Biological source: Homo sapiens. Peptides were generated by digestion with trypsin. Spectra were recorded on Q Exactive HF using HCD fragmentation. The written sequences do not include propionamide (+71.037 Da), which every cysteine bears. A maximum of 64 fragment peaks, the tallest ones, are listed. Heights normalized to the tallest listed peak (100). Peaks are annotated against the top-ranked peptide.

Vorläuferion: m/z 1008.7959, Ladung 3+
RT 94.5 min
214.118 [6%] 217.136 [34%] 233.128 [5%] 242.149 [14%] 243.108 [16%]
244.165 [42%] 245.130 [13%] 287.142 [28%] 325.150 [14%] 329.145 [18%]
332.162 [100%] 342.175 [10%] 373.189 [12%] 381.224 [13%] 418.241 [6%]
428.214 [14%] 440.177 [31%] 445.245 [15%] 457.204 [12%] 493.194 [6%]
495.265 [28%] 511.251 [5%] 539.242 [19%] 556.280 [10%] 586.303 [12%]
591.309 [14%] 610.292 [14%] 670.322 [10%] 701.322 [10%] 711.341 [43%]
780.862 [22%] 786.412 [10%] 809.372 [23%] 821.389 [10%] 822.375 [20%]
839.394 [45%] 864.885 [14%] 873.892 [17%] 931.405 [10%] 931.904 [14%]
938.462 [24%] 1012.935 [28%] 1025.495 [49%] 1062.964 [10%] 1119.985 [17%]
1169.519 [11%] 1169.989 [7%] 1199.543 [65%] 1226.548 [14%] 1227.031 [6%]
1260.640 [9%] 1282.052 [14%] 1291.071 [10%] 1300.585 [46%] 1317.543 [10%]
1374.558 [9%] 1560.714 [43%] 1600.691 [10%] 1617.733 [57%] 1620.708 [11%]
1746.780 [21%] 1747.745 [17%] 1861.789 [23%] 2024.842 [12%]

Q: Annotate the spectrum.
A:
y2 244.165
y3 381.224
y4 495.265
y5 610.292
y6 711.341
y7 839.394
y8 938.462
y9 1025.495
y10 1199.543
y11 1300.585
y13 1560.714
y13 2+ 780.862
y14 1617.733
y14 2+ 809.372
y15 1746.780
y15 2+ 873.892
y16 1861.789
y16 2+ 931.405
y17 2024.842
y17 2+ 1012.935
y19 2+ 1119.985
y20 2+ 1169.519
y21 2+ 1226.548
b3 332.162
b4 445.245
b7 786.412
y7-H2O 821.389
y7-NH3 822.375
y14-NH3 1600.691
y15-H2O 2+ 864.885
y22-NH3 2+ 1282.052
b5-NH3 556.280
b6-NH3 670.322
int NV 214.118
int IM-CO 217.136
int IQ 242.149
int QN 243.108
int IM 245.130
int NVD 329.145
int QNV 342.175
int MIQ 373.189
int NVDV 428.214
int QNVD 457.204
int DVYD 493.194
y16 2+ iso1 931.904

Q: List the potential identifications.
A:
- SIMIQNVDVYDEGPYTCSVQTDNHPK, 0.99

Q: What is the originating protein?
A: Opioid-binding protein/cell adhesion molecule (OPCML, Q14982), residues 99 to 124.

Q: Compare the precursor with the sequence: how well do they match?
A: The computed m/z is 1008.7953; the error is therefore +0.6 ppm.

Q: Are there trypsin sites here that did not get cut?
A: No.